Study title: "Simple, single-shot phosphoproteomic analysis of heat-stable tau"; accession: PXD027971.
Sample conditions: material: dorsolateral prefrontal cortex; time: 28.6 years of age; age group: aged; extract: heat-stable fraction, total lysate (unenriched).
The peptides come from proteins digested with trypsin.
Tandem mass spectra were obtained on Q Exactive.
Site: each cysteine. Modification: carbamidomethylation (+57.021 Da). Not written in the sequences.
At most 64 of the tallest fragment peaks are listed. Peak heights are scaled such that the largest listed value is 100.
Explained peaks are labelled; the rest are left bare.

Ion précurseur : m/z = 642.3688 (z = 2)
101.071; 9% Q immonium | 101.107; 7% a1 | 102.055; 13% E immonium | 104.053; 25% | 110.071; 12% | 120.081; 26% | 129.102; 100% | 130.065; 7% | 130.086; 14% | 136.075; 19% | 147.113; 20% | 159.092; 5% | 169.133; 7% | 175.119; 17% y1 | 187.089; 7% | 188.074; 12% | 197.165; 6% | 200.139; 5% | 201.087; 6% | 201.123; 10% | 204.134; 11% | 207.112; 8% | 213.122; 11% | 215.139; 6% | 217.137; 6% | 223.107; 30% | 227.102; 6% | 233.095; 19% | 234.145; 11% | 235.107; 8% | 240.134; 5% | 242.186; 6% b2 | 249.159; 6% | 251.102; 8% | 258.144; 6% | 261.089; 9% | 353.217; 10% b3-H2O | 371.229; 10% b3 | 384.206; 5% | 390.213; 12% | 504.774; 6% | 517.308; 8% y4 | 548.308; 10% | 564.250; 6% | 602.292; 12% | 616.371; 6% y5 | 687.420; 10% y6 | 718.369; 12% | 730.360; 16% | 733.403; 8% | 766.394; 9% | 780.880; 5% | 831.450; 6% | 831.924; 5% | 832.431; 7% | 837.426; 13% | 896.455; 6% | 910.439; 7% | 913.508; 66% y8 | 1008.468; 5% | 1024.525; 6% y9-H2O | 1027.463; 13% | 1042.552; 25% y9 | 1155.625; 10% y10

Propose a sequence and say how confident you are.
KIEPEAVLQTR
P(correct): 0.99
Alternatives: none found